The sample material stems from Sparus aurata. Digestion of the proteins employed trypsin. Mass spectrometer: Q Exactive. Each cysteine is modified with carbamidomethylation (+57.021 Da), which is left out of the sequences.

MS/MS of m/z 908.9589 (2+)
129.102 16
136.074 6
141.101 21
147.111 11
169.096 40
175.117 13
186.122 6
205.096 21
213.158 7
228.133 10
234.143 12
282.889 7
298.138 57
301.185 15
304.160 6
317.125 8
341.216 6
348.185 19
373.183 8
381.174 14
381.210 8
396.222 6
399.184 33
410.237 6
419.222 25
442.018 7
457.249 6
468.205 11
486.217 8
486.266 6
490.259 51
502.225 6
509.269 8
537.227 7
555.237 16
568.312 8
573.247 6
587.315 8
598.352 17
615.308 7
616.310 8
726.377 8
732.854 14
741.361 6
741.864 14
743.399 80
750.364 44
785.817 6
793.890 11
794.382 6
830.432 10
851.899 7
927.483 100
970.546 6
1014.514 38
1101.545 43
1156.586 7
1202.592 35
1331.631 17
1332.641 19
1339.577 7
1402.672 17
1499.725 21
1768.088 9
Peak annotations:
129.10: y1-18
141.10: int. PA-28
147.11: y1
169.10: int. PA
205.10: b2
228.13: int. GVA
234.14: y2
298.14: int. PAE
348.19: y3
396.22: int. PGVAA
399.18: int. PAET
419.22: y4
486.22: int. PAETS
486.27: b5
490.26: y5
509.27: int. PSPGVA
573.25: int. PAETSS
587.32: a6
615.31: b6
726.38: y8-17
741.36: y16-18^2
743.40: y8
750.36: y16^2
830.43: y9
927.48: y10
1014.51: y11
1101.55: y12
1202.59: y13
1331.63: y14
1332.64: y14 isotope
1402.67: y15
1499.73: y16
Putative peptide: FGLPAETSSPSPGVAANSK [99%]
Mods: none; Molecular formula: C79H125N21O28; Monoisotopic mass: 1815.9003 Da; Explained intensity: 74%; Bond coverage: 15 of 18; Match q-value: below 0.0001; Species: Sparus aurata